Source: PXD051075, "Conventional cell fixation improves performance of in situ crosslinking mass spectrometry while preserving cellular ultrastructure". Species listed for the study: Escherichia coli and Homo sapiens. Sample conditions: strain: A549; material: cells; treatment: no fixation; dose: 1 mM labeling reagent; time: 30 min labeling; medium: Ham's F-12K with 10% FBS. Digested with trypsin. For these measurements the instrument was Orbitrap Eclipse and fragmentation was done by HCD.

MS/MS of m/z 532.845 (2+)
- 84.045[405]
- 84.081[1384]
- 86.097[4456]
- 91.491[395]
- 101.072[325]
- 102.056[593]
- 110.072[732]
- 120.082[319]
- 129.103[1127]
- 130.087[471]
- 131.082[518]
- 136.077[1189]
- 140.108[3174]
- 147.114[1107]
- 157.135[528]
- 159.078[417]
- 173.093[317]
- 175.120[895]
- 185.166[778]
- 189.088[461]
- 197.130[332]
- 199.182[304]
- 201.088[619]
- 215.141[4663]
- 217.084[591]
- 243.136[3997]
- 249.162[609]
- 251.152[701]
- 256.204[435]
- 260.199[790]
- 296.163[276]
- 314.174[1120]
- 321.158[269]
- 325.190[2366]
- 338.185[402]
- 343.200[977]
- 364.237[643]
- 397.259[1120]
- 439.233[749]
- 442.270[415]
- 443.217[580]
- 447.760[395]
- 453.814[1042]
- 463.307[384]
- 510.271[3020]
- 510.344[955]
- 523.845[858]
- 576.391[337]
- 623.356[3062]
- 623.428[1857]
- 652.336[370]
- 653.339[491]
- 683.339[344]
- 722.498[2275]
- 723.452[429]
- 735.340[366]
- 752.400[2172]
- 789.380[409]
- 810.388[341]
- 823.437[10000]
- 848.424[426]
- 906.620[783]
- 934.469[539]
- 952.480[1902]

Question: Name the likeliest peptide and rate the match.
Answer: GTK[Propionyl]VILHLK (probable, 90%)

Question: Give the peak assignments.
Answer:
m/z 147.114: y1
m/z 260.199: y2
m/z 397.259: y3
m/z 510.344: y4
m/z 623.428: y5
m/z 722.498: y6
m/z 906.620: y7
m/z 453.814: y7 2+
m/z 159.078: b2
m/z 343.200: b3
m/z 442.270: b4
m/z 129.103: y1-H2O
m/z 130.087: y1-NH3
m/z 325.190: b3-H2O
m/z 131.082: a2
m/z 523.845: prec-H2O 2+
m/z 364.237: int. ILH
m/z 463.307: int. VILH
m/z 84.081: immonium K-NH3
m/z 86.097: immonium L/I
m/z 110.072: immonium H

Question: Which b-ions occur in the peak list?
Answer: b2, b3 and b4.

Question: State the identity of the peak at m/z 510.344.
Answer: m/z 510.344 = y4; the last 4 residues (LHLK), charge 1+.

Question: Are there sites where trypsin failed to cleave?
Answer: None were missed.